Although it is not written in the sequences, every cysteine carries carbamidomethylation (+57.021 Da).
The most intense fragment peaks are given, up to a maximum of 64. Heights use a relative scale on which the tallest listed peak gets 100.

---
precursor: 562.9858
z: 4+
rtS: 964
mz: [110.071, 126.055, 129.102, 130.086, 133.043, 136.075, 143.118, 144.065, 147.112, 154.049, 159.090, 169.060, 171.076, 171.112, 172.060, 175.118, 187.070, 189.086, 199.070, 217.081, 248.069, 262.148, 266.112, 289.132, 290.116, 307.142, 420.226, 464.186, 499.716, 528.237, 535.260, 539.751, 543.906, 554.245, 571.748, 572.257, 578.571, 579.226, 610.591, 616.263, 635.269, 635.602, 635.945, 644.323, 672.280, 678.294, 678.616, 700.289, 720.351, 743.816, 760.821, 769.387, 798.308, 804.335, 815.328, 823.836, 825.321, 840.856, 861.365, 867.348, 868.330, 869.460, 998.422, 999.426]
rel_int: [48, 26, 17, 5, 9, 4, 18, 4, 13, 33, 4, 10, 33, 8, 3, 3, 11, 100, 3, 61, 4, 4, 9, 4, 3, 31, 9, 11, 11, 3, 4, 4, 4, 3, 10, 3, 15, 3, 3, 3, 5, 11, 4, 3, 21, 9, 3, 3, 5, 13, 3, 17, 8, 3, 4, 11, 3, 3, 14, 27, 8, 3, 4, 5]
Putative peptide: SEEGLSCMNKDHGCSHICK
Estimated probability: 0.99
Could also be: none close
Theoretical neutral mass: 2247.9129 Da | Error: +0.5 ppm | Cleavages seen: 13 of 18 | Source protein: Signal peptide, CUB and EGF-like domain-containing protein 2 (SCUBE2, Q9NQ36)
Marked peaks: 189.086: a2 | 217.081: b2 | 110.071: Imm-H | 307.142: y2 | 867.348: y14++ | 143.118: GL-CO internal | 129.102: y1-H2O | 578.571: y14+++ | 861.365: y7 | 147.112: y1 | 743.816: y12++ | 187.070: EG internal | 823.836: y13++ | 499.716: y8++ | 169.060: EG-H2O internal | 133.043: Imm-C(cam) | 678.294: y11++ | 420.226: y3 | 171.112: GL internal | 130.086: y1-NH3 | 635.269: y16+++ | 248.069: SC internal | 289.132: y2-H2O | 815.328: y13-NH3++ | 998.422: y8 | 199.070: b2-H2O | 290.116: y2-NH3 | 644.323: y5 | 616.263: y15+++

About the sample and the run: The sample was obtained from Homo sapiens. The sample: material: urine; clinical group: healthy; extract: protein fraction (ultrafiltration retentate, digested); fraction: fraction 7-9; method: LC-MS/MS, Q Exactive. Fragmentation: HCD.